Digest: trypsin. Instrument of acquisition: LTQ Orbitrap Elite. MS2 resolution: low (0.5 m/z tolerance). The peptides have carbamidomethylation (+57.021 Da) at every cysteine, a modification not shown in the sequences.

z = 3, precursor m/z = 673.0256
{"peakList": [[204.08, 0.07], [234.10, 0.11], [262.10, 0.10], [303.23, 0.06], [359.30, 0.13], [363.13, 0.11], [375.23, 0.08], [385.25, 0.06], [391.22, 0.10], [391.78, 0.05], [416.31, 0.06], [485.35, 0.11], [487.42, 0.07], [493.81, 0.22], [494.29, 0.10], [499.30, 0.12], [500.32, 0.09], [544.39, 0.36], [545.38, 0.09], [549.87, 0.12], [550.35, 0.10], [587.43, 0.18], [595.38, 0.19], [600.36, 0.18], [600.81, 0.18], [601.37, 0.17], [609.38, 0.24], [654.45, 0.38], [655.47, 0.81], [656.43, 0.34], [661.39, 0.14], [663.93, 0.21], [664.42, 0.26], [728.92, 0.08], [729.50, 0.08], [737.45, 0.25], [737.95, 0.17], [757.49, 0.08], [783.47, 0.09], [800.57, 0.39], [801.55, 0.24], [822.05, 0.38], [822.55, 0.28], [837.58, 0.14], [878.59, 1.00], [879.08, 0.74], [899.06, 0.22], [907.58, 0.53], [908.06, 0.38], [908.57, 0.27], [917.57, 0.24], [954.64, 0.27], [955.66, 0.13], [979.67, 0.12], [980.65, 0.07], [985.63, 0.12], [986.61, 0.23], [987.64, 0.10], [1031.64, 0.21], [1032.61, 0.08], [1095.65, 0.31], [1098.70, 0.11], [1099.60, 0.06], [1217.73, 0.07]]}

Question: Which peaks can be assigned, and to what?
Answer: y16++ 878.59; y7-NH3 655.47; b16++ 907.58; y8 800.57; y7-H2O 654.45; y15++ 822.05; y6 544.39; y7-NH3 isotope 656.43; b11-H2O++ 664.42; b12++ 737.45; b10++ 609.38; y9 986.61; y9++ 493.81; b9 1031.64; b10-H2O++ 600.36; a2 234.10; y10++ 550.35; b2 262.10; y9 isotope 987.64; y8-NH3 783.47; y6 isotope 545.38; b9 isotope 1032.61; b3 375.23; b6-H2O 729.50; y5 487.42; b10 1217.73; y2 204.08; y4 416.31; y3 303.23

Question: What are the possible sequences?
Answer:
1) NFLDRTGNLWQQGALVGK - confident, 99%